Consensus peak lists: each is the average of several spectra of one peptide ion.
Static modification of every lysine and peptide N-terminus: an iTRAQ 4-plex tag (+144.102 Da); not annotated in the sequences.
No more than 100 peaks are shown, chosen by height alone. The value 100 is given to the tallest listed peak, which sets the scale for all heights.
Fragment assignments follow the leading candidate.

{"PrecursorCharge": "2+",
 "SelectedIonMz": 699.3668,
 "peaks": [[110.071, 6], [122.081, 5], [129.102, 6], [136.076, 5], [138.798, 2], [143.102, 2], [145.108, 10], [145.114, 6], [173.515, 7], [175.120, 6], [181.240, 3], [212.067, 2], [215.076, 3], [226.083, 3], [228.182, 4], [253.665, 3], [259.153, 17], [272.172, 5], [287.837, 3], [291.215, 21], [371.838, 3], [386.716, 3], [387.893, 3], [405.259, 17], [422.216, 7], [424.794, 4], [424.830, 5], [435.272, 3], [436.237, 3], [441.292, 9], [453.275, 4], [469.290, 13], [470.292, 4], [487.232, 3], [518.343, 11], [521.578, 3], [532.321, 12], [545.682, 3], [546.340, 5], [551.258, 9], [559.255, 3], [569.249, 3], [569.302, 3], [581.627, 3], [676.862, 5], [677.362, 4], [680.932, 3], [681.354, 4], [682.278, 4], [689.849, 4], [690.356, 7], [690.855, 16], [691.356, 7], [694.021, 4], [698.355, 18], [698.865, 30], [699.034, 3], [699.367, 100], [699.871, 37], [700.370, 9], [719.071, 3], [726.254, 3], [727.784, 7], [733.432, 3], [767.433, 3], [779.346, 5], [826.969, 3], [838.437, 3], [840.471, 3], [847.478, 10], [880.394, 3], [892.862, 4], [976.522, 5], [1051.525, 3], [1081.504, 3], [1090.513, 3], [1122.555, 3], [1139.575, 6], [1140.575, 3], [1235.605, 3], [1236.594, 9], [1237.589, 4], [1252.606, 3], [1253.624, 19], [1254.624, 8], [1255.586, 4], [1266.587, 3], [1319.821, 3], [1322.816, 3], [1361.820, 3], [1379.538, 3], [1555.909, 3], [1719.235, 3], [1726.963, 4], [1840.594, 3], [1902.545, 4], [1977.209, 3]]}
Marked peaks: 699.37: precursor++, 699.87: precursor++ 13C, 291.22: y_1, 405.26: y_2, 259.15: b_1, 690.86: precursor-NH3++, 518.34: y_3, 145.11: whole tag, 847.48: y_6, 700.37: precursor++ 13C2, 551.26: b_3, 691.36: precursor-NH3++ 13C, 690.36: precursor-H2O++, 422.22: b_2, 1139.58: y_8, 976.52: y_7, 136.08: Y immonium, 779.35: b_5, 1122.56: y_8-NH3, 733.43: y_5, 880.39: b_6, 1140.58: y_8 13C
ID: NYENNTLNK (0.99)
Modified residues: only the fixed ones; Intensity explained: 46%; Cleavages seen: 8 of 8; Residues the ladder does not order: none

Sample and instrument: The sample material stems from Plasmodium falciparum. MS/MS fragmentation: HCD.